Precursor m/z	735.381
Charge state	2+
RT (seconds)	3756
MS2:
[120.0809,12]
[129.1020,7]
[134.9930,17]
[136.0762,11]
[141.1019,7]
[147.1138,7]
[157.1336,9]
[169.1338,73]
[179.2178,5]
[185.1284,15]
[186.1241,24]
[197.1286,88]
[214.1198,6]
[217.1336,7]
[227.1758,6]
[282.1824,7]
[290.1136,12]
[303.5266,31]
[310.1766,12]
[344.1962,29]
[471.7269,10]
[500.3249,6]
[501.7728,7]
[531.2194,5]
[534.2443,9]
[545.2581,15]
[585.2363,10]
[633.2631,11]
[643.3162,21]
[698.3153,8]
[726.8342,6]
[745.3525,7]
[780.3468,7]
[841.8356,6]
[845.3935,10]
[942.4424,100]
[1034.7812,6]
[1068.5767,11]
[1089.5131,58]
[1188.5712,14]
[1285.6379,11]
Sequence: LAPVFPFLC(cam)DYK [99%]
PTMs: carbamidomethylation on C9 | Formula: C72H104N14O17S | Calculated mass: 1468.7425 Da | Cleavages seen: 9 of 11 | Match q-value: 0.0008 | Measured neutral mass: 1468.747 Da | Order not fixed by the main ion series: L1-A2, C9-D10
Identified fragments: 942.4424 -> y7 | 197.1286 -> internal PV | 169.1338 -> internal PV-28 | 1089.5131 -> y8 | 344.1962 -> internal PVF | 643.3162 -> y10(2+) | 185.1284 -> b2 | 545.2581 -> y8(2+) | 1188.5712 -> y9 | 120.0809 -> Imm-F | 310.1766 -> y2 | 1285.6379 -> y10 | 136.0762 -> Imm-Y | 585.2363 -> y4 | 845.3935 -> y6 | 471.7269 -> y7(2+) | 157.1336 -> a2 | 698.3153 -> y5 | 282.1824 -> b3 | 129.1020 -> y1-18 | 147.1138 -> y1

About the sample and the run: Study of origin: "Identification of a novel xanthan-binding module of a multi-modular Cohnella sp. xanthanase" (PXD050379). Species of origin: Cohnella sp. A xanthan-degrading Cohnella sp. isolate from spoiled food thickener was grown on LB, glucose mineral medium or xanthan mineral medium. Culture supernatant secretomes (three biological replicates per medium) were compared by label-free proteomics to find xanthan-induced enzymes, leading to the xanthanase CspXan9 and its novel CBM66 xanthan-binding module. Experimental condition: strain: 56 VKM B-36720; genome: JAZDQE000000000; material: culture supernatant (secretome); extract: in-gel tryptic digest. Digested with trypsin. Mass spectrometer: Q Exactive HF. Fragmentation method: HCD.